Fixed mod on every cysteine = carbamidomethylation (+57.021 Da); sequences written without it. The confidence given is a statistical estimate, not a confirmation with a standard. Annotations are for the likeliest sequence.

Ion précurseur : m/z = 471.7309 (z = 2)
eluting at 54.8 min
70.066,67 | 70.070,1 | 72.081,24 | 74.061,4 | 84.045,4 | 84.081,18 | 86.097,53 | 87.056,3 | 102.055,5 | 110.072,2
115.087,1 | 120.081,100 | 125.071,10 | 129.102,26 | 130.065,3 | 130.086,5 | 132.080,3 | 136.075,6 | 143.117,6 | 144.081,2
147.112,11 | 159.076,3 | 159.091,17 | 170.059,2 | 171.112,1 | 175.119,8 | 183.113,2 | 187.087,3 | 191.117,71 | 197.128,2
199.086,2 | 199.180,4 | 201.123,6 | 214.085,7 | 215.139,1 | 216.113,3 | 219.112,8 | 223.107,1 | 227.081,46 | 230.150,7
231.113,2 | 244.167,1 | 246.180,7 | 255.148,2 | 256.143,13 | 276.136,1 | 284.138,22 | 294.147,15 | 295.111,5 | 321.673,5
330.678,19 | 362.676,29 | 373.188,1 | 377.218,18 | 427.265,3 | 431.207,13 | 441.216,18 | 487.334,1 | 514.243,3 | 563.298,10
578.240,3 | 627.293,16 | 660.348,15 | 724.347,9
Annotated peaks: y1 +K = 147.11 | y2 +M[Oxidation] = 294.15 | y3 +F = 441.22 | y4 +W = 627.29 | y5 +P = 724.35 | y5^2+ = 362.68 | b2 +AF = 219.11 | y1-H2O = 129.10 | y1-NH3 = 130.09 | y2-CH4SO = 230.15 | y2-H2O = 276.14 | y3-CH4SO = 377.22 | y4-CH4SO = 563.30 | y5-CH4SO = 660.35 | y5-CH4SO^2+ = 330.68 | a2 = 191.12 | PW-CO internal = 256.14 | PW internal = 284.14 | FM[Oxidation] internal = 295.11 | FPW internal = 431.21 | PWFM[Oxidation] internal = 578.24 | P immonium = 70.07 | K-NH3 immonium = 84.08 | F immonium = 120.08 | W immonium = 159.09
Top hit: AFPWFM[Oxidation]K - very high, 98%
Modifications: oxidation on M6; Elemental formula: C48H63N9O9S; Protein's organism: Phaeodactylum tricornutum

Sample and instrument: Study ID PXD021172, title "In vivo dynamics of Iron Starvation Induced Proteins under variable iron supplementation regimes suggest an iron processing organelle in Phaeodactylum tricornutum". The sample is from Phaeodactylum tricornutum. Recorded for this sample: material: cells. Enzyme used for proteolysis: trypsin. Spectra from Q Exactive Plus.